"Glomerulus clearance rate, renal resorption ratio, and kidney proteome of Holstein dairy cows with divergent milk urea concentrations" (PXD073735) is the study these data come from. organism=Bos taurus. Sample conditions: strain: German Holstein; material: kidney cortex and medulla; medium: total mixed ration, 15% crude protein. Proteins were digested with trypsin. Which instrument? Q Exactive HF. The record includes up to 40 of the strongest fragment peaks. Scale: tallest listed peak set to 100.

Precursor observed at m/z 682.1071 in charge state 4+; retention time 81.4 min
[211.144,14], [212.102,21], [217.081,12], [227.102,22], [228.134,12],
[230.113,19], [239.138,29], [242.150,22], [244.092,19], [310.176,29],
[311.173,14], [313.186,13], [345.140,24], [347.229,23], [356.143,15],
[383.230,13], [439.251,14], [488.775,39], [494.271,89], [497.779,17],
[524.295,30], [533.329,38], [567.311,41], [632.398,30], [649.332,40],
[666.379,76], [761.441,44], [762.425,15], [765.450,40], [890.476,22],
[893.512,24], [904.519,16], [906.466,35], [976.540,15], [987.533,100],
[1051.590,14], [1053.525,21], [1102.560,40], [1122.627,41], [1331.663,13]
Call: PLIDQVVQTALSETQDPEEVSVTVK
Reliability: 99%
Molecular formula: C118H197N29O44
Theoretical neutral mass: 2724.4069 Da
Precursor mass error: -2.8 ppm
Share of listed intensity explained: 66%
Backbone bonds with an ion: 14 of 24
Protein match: Clathrin heavy chain 1 (CLTC, P49951)
Taxon: Bos taurus
Observed mass: 2724.399 Da
Residues the ladder does not order: P1-L2, I3-D4, T9-E13, T14-Q15, S21-V22, T23-K25
Assignments: y9 987.53 | y9^2 494.27 | b6 666.38 | y7 761.44 | b5 567.31 | y10 1102.56 | b7 765.45 | y5 533.33 | y6 632.40 | internal TQD 345.14 | b8 893.51 | y3 347.23 | y8 890.48 | internal PE 227.10 | internal QT-H2O 212.10 | internal DQ 244.09 | internal QT 230.11 | b9-H2O 976.54 | internal PEE 356.14 | b2 211.14 | b4 439.25 | y12 1331.66 | internal QV 228.13 | internal SE 217.08